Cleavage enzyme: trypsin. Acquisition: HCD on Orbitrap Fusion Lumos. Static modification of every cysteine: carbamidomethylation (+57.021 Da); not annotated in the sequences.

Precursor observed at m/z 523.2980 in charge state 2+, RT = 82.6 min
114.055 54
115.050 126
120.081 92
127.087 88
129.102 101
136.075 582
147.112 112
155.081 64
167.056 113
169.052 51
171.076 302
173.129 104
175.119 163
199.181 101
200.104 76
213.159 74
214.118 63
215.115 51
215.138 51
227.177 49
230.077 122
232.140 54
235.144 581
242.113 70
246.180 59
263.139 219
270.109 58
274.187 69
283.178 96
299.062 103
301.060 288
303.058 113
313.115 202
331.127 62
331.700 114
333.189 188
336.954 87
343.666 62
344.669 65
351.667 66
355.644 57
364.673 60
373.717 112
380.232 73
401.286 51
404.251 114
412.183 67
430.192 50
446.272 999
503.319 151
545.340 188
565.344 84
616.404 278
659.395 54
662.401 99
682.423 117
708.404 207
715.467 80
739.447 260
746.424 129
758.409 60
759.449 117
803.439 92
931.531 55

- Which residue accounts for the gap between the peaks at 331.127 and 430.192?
  The observed gap, 99.065, agrees with the residue mass of valine (V), 99.068.

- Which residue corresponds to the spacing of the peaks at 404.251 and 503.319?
  gap=99.068; residue=valine (V); residue mass=99.068

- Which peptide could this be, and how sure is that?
  [Carbamyl]-ADTVIVGTVK
Confidence: 85%

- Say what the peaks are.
  115.050 b1; 129.102 y1-H2O; 147.112 y1; 230.077 b2; 246.180 y2; 313.115 b3-H2O; 331.127 b3; 404.251 y4; 412.183 b4-H2O; 430.192 b4; 503.319 y5; 616.404 y6; 715.467 y7; 931.531 y9

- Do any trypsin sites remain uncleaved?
  The peptide contains none.

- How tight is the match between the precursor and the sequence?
  Using the theoretical m/z of 523.2980, one obtains an error of -0.1 ppm.